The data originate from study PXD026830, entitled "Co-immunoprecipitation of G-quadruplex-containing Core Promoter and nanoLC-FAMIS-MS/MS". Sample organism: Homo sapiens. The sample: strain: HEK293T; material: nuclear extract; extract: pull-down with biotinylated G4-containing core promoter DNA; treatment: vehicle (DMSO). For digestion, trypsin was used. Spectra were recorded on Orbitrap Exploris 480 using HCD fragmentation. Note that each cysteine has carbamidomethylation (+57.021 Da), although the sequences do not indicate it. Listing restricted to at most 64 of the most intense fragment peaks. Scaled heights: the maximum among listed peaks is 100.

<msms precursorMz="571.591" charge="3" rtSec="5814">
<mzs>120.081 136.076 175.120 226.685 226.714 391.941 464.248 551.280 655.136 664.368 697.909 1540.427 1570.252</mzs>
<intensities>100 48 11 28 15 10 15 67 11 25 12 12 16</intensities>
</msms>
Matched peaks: 175.120 y1; 464.248 y4; 551.280 y5; 664.368 y6; 120.081 imm F; 136.076 imm Y
Best match: CNTDTFYFISSTTR
Assignment confidence: 0.90
Other candidates: n/a
Chemical formula: C74H109N19O26S; Theoretical neutral mass: 1711.7512 Da; Share of listed intensity explained: 72%; Cleavages seen: 4 of 13; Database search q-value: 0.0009; Protein's organism: Homo sapiens; Neutral mass: 1711.751 Da; Stretches of unproven order: C1-F8, S11-T13